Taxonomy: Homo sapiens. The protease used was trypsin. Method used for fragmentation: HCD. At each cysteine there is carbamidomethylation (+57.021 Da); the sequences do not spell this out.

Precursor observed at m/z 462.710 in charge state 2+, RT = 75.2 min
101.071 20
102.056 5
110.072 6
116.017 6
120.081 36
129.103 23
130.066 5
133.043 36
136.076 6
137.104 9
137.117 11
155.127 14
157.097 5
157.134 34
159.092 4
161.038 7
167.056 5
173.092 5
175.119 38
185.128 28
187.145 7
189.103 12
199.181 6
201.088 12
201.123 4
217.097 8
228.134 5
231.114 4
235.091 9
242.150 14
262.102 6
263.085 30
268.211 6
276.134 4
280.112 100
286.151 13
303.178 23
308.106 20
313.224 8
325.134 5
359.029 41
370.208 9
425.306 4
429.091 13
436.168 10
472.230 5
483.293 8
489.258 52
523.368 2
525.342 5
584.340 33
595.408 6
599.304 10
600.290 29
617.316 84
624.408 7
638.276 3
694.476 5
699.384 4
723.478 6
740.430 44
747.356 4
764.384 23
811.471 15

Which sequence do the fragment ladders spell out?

The uncharged mass of the precursor at m/z 462.710 (2+) is 923.405 Da.

y series, C-terminal end first, starting from the mass of water plus a proton (19.018):
y1 175.119: +156.101 = R
y2 303.178: +128.059 = Q
y3 489.258: +186.080 = W
y4 617.316: +128.058 = Q
y5 764.384: +147.068 = F
From the final y ion to the full peptide (MH+): 160.03 = C(+57.02)

Reading from the N-terminal end, the b series starts at a proton (1.007):
b2 308.106: +307.099 = a gap consistent with C(+57.02) + F
b3 436.168: +128.062 = Q
From the last b ion up to MH+ less water: 470.23 = unidentified residues

Answer: the peptide is CFQWQR, with calculated mass 923.407 Da.

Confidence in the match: confident
Interpreted peaks: 175.119 = y1, 303.178 = y2, 489.258 = y3, 617.316 = y4, 764.384 = y5, 308.106 = b2, 436.168 = b3, 286.151 = y2-17, 472.230 = y3-17, 599.304 = y4-18, 600.290 = y4-17, 747.356 = y5-17, 133.043 = a1, 280.112 = a2, 276.134 = int. FQ, 101.071 = immonium Q, 120.081 = immonium F, 159.092 = immonium W